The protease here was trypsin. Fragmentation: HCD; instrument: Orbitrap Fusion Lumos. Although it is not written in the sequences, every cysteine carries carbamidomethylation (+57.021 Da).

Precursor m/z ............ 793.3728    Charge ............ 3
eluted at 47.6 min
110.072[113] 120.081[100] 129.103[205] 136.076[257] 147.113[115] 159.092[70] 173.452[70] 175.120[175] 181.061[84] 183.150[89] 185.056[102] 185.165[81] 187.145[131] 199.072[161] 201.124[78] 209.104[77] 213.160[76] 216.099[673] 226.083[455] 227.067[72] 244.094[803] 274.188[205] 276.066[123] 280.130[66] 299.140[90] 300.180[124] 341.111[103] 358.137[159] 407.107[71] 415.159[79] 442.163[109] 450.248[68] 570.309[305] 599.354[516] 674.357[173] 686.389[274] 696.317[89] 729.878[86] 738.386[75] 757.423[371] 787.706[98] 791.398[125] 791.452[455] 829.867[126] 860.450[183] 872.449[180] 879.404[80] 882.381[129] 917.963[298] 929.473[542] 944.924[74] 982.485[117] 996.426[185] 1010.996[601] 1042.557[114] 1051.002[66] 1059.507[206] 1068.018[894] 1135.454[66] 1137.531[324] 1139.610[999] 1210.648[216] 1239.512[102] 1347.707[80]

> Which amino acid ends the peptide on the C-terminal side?
R (arginine).

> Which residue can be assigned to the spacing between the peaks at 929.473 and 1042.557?
The residue matching the gap of 113.084 is leucine or isoleucine (L/I), residue mass 113.084.

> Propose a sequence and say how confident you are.
NENGEDMLQHAPLGDASPVEVR
Confidence: firm

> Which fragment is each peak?
110.072	immonium H
175.120	y1
209.104	int(HA)
216.099	a2
226.083	b2-H2O
227.067	b2-NH3
244.094	b2
274.188	y2
300.180	y5^2+
341.111	b3-NH3
358.137	b3
415.159	b4
450.248	int(LQHA)
570.309	y11^2+
599.354	y5
674.357	y13^2+
686.389	y6
729.878	y14-NH3^2+
738.386	y14^2+
757.423	y7
787.706	p-NH3^3+
860.450	y16^2+
872.449	y8
917.963	y17^2+
929.473	y9
982.485	y18^2+
1010.996	y19^2+
1042.557	y10
1059.507	y20-NH3^2+
1068.018	y20^2+
1139.610	y11
1210.648	y12
1239.512	b11
1347.707	y13

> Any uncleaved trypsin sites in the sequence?
Zero missed sites.

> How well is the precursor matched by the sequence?
The error is -0.1 ppm relative to the theoretical m/z of 793.3729.

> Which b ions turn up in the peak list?
b2, b3, b4 and b11.

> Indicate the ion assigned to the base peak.
m/z 1139.610 is assigned as y11, that is, the last 11 residues (PLGDASPVEVR), charge 1+.